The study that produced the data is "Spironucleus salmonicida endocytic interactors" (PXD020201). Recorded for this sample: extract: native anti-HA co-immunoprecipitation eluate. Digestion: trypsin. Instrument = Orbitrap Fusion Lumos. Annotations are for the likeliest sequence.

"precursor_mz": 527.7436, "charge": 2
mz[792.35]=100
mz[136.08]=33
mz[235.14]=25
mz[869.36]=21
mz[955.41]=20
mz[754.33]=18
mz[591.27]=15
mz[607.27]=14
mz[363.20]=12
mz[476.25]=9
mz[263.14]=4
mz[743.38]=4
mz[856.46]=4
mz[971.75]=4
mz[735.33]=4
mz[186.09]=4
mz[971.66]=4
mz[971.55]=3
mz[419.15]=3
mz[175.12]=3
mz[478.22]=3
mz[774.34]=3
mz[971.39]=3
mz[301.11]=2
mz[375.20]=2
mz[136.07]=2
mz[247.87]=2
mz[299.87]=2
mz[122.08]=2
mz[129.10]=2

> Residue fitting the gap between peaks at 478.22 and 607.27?
They sit 129.05 apart, and that matches glutamate (E) (residue mass 129.04).

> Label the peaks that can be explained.
175.12: y1
363.20: y3
478.22: y4
607.27: y5
735.33: y6
792.35: y7
955.41: y8
263.14: b2
774.34: y7-H2O
235.14: a2
186.09: int. GQ
136.08: Y immonium

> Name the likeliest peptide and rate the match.
VYGQEDTSR
Confidence: 99%
Lower-ranked matches: none

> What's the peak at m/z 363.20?
m/z 363.20 is labelled y3, which refers to the last 3 residues (TSR), charge 1+.